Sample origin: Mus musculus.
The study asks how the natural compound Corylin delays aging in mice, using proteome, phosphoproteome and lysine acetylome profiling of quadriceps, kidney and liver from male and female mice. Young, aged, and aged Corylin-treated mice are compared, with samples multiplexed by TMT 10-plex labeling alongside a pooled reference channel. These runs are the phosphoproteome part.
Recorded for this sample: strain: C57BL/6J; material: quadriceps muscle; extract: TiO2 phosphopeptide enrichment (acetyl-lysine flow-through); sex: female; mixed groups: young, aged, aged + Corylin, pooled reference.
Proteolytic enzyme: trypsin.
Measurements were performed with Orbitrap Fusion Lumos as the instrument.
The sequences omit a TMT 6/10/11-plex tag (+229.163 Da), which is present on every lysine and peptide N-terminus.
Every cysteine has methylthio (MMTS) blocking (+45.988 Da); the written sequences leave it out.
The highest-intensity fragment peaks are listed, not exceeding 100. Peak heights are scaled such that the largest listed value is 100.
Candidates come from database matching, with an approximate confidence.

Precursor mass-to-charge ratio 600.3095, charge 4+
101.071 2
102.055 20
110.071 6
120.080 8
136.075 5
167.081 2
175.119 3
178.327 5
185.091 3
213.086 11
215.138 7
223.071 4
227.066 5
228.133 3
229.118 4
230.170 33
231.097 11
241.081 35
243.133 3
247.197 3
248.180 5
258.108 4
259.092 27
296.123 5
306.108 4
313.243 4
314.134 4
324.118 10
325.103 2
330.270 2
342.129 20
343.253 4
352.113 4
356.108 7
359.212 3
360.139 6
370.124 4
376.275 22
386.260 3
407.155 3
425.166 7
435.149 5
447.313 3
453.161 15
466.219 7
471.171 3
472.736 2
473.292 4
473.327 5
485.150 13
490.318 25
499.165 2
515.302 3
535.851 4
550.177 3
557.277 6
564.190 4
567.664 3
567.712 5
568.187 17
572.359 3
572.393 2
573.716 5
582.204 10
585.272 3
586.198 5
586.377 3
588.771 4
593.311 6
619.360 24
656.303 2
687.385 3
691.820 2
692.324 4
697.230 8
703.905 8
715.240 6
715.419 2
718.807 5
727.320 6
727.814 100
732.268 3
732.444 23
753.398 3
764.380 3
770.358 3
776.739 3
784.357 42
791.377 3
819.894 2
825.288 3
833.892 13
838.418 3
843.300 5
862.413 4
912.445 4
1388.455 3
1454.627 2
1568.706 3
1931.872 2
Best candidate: EADRN[Deamidated]DSGTYDLVLENK (confidence 0.90)
Modifications: deamidation on N5; Elemental formula: C96[13C]8H166N24[15N]2O38; Monoisotopic mass: 2397.2065 Da; Mass error: +1.0 ppm; Intensity explained: 42%; Bonds covered: 9 of 16; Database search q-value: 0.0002; Source protein: Titin (Ttn, A2ASS6); Position in protein: 31985-32001; Taxon: Mus musculus; Order not fixed by the main ion series: A2-D6, S7-T9, Y10-D11
Annotation:
102.055 → E immonium
136.075 → Y immonium
230.170 → intact tag
359.212 → b(1)
376.275 → y(1)
466.219 → b(6)^2+
473.292 → y(2)-NH3
490.318 → y(2)
588.771 → b(9)^2+
619.360 → y(3)
715.419 → y(4)-NH3
718.807 → b(11)-H2O^2+
727.814 → b(11)^2+
732.444 → y(4)
784.357 → b(12)^2+
833.892 → b(13)^2+
1454.627 → b(11)